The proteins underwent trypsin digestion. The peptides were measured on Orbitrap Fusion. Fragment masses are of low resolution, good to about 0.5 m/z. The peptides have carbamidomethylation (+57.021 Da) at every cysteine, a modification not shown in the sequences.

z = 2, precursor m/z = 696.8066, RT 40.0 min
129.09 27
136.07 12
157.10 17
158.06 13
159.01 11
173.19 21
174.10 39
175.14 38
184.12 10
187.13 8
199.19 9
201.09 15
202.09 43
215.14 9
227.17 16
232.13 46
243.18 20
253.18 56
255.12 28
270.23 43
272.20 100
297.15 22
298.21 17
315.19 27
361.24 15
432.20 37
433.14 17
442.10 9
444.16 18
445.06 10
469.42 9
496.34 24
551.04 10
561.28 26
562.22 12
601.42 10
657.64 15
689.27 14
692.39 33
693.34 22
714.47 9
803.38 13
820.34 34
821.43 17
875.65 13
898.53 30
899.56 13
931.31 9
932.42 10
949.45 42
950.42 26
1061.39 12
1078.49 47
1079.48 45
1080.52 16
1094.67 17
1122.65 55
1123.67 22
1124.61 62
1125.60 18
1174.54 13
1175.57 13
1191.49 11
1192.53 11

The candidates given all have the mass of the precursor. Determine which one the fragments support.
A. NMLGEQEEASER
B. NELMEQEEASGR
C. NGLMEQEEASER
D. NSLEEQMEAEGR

The answer is NSLEEQMEAEGR, option D. Matched b and y ion counts: 2 for A, 2 for B, 2 for C and 13 for D.

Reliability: 0.99
Marked peaks:
157.10 y1-H2O
174.10 a2
175.14 y1
184.12 b2-H2O
202.09 b2
215.14 y2-NH3
232.13 y2
297.15 b3-H2O
315.19 b3
361.24 y3
432.20 y4
444.16 b4
561.28 y5
562.22 y5 isotope
692.39 y6
803.38 y7-NH3
820.34 y7
821.43 y7 isotope
932.42 y8-NH3
949.45 y8
950.42 y8 isotope
1078.49 y9
1174.54 y10-NH3
1191.49 y10